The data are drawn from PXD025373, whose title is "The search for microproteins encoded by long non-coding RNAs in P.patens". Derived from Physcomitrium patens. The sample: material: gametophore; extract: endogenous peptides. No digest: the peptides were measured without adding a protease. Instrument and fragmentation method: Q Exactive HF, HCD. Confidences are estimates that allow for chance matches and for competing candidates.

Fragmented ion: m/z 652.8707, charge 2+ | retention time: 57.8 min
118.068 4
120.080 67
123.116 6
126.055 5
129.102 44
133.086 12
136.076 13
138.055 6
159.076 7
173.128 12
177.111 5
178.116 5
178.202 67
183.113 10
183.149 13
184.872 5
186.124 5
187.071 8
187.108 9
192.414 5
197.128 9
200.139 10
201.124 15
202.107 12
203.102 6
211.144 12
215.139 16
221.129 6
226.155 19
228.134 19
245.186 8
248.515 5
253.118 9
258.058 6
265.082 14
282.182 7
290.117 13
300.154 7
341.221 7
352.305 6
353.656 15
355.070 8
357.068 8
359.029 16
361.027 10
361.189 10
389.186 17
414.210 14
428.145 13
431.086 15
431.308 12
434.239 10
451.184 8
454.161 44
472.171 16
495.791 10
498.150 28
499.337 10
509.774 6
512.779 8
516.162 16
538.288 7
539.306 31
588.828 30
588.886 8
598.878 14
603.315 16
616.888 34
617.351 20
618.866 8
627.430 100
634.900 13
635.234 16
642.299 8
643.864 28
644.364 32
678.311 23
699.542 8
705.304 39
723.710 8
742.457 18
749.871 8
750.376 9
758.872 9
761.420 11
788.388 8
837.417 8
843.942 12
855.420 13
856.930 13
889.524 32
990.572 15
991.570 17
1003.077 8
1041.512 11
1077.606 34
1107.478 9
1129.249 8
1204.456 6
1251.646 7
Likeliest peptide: AGVSTFDPVKRK
Probability correct: 0.99
Other candidates: n/a
Mass error: +1.5 ppm | Explained intensity: 34% | Cleavages seen: 7 of 11
Assignments:
mz,ion
120.08,imm(F)
129.10,y1-18
200.14,a3
228.13,b3
431.31,y3
451.18,internal-STFD
495.79,y8(2+)
539.31,y9(2+)
617.35,y11(2+)
627.43,y5
643.86,prec-18(2+)
644.36,prec-18(2+) 13C
678.31,b7
742.46,y6
889.52,y7
990.57,y8
991.57,y8 13C
1077.61,y9